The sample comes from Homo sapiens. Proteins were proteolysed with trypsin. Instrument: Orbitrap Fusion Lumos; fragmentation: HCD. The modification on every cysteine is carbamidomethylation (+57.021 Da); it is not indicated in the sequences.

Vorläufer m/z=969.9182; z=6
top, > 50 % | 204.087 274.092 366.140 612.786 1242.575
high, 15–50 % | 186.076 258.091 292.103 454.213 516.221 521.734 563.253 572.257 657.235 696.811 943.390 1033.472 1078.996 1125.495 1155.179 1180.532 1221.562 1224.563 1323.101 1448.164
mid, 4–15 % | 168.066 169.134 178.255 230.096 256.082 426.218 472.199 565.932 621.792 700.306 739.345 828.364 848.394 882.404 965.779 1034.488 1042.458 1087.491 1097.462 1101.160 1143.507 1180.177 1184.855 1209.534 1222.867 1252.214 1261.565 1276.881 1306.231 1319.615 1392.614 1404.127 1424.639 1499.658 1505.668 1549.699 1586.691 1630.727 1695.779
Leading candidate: no confident match
Neutral mass: 5813.466 Da